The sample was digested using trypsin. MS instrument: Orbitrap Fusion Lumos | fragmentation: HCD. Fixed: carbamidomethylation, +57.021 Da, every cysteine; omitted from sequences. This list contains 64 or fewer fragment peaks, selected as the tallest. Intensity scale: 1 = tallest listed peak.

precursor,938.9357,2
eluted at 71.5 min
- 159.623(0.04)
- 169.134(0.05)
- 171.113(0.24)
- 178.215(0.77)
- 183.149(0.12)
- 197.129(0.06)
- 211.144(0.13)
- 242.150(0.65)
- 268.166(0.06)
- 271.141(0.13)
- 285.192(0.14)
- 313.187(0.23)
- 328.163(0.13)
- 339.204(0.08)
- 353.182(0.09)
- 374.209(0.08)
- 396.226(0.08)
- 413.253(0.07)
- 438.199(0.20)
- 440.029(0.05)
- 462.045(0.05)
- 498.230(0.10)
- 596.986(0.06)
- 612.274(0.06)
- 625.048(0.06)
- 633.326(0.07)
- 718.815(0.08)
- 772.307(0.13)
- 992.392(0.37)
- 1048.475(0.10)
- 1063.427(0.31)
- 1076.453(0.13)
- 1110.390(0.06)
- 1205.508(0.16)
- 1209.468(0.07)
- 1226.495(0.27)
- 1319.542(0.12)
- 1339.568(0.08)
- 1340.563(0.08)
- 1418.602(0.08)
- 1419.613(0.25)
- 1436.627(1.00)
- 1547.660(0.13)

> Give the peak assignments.
498.230  y4
612.274  y5 +N
772.307  y6 +C
992.392  y8 +GY
1063.427  y9 +A
1226.495  y10 +Y
1339.568  y11 +L
1436.627  y12 +P
718.815  y12++
171.113  b2 +GI
242.150  b3 +A
313.187  b4 +A
1209.468  y10-NH3
1419.613  y12-NH3
1547.660  y13-NH3
285.192  a4
183.149  int. PL-CO
211.144  int. PL
271.141  int. AAQ
339.204  int. QPL
374.209  int. PLY
1340.563  y11 iso1

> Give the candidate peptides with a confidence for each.
GIAAQPLYAGYCNHENV
Reliability: almost certain, 99%

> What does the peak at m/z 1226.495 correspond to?
The ion y10 gives the peak at m/z 1226.495; it corresponds to the last 10 residues (YAGYCNHENV), charge 1+.

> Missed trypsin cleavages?
Count: 0.